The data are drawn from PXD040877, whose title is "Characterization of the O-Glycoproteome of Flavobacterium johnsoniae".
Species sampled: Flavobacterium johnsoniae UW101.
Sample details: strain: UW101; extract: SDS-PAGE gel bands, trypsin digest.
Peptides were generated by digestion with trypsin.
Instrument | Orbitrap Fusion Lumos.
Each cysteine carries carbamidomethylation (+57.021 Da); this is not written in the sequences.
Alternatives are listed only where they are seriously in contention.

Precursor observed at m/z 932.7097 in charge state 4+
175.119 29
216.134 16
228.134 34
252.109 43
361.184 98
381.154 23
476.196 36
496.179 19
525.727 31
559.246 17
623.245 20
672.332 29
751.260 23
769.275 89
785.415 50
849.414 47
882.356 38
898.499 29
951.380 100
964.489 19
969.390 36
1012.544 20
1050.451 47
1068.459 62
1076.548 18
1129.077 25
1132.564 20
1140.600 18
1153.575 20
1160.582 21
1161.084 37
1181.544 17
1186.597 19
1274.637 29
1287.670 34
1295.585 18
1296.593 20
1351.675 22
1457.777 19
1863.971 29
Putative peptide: HNEDGSELSVLNLGPTHPATHGIFQNILLM(+15.99)DGER, 99%
Modifications: oxidation on M30 | Elemental formula: C160H251N47O54S | Precursor mass error: +1.0 ppm | Matched intensity: 92% | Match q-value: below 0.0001 | Taxon: Flavobacterium johnsoniae | Neutral mass: 3726.810 Da | Residues the ladder does not order: H1-N2, G5-E7, G14-H17, P18-I23, F24-Q25, N26-I27, M30-D31, G32-E33
Matched peaks: 175.119 is y1, 228.134 is internal-LN, 252.109 is b2, 361.184 is y3, 381.154 is b3, 476.196 is b9-H2O^2, 496.179 is b4, 525.727 is b10-H2O^2, 559.246 is y5-CH4SO, 623.245 is y5, 672.332 is y6-CH4SO, 751.260 is b7-H2O, 769.275 is b7, 785.415 is y7-CH4SO, 849.414 is y7, 882.356 is b8, 898.499 is y8-CH4SO, 951.380 is b9-H2O, 964.489 is y17^2, 969.390 is b9, 1012.544 is y9-CH4SO, 1050.451 is b10-H2O, 1068.459 is b10, 1076.548 is y9, 1140.600 is y10-CH4SO, 1160.582 is y21^2, 1161.084 is y21^2+i, 1181.544 is b11, 1186.597 is y10-H2O, 1287.670 is y11-CH4SO, 1295.585 is b12, 1296.593 is b12+i, 1351.675 is y11, 1457.777 is y13-CH4SO, 1863.971 is y17-CH4SO